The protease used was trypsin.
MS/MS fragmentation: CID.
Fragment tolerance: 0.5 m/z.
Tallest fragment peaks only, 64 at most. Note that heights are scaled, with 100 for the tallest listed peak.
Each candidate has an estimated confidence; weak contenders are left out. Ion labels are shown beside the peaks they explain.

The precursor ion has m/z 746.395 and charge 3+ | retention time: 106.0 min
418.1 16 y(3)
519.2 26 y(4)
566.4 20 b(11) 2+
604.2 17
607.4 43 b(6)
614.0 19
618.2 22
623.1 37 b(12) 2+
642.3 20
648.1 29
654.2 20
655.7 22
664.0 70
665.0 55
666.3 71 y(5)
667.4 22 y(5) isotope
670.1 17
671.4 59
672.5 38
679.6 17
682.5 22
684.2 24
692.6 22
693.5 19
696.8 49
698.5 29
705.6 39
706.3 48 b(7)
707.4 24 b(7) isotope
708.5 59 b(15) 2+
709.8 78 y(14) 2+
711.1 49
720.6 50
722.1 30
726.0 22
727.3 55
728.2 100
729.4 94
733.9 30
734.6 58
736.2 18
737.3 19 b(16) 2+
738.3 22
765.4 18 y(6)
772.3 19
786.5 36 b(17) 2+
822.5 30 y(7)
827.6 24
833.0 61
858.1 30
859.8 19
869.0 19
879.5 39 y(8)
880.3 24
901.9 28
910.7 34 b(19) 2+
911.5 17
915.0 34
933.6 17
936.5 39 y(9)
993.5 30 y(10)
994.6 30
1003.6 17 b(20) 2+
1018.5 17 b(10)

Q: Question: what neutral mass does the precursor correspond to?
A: The expression (m/z − 1.00728) × 3 evaluates to 2236.163 Da.

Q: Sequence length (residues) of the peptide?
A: Its length is 22 residues.

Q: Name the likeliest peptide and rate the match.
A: EFATASVLQALLGGGGVFTWGR
Confidence: 99%

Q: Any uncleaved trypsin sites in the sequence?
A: No.

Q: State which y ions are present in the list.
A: y3, y4, y5, y6, y7, y8, y9, y10 and y14.